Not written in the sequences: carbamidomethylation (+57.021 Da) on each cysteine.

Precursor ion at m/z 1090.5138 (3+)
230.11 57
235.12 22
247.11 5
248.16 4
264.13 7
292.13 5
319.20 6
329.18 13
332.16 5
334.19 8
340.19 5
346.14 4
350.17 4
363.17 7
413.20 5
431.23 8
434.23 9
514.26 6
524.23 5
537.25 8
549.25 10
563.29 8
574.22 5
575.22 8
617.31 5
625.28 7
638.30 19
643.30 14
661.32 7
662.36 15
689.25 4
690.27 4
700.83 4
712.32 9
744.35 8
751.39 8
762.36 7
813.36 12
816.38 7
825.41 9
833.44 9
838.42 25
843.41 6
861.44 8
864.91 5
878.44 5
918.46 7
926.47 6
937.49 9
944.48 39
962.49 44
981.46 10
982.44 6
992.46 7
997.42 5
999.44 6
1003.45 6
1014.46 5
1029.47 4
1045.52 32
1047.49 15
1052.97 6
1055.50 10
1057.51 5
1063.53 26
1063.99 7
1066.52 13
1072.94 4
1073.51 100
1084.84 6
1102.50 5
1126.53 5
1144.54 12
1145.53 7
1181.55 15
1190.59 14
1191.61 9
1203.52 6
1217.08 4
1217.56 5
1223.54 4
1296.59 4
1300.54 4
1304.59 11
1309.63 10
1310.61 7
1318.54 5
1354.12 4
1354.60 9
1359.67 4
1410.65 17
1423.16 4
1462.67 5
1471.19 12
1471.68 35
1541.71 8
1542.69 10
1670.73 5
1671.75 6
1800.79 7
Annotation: y(4) = 537.25, y(5) = 638.30, y(6) = 751.39, y(7) = 838.42, y(8) = 937.49, y(9) = 1066.52, y(10) = 1181.55, y(11) = 1309.63, y(12) = 1410.65, y(13) = 1541.71, y(14) = 1670.73, y(22)²⁺ = 1304.59, y(23)²⁺ = 1354.12, y(25)²⁺ = 1471.19, b(2) = 230.11, b(3) = 329.18, b(5) = 563.29, b(6) = 662.36, b(7) = 825.41, b(8) = 926.47, b(9) = 1057.51, b(10) = 1144.54, b(15)²⁺ = 864.91, b(19)²⁺ = 1102.50, y(13)-H2O²⁺ = 762.36, y(25)-NH3²⁺ = 1462.67, b(10)-H2O = 1126.53, prec-NH3³⁺ = 1084.84, internal VPH = 334.19, b(10)+i = 1145.53, y(11)+i = 1310.61, y(23)²⁺+i = 1354.60, y(25)²⁺+i = 1471.68, y(14)+i = 1671.75
Hits:
1. TQVPHVYTMSPTKEEMTQN(deam)EVSITCMVK, probability 95%
Modifications: deamidation on N19
Elemental formula: C138H225N35O48S4
Calculated mass: 3268.5124 Da
Bonds covered: 19 of 27

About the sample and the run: Species of origin: Plasmodium berghei anka. The study seeks kinetochore and spindle assembly checkpoint proteins in apicomplexan parasites, which lack most canonical kinetochore components. Tagged candidate proteins in Plasmodium berghei were immunoprecipitated and their interacting partners identified by LC-MS/MS, leading to nine new apicomplexan kinetochore proteins. Measurements were performed with Q Exactive HF as the instrument.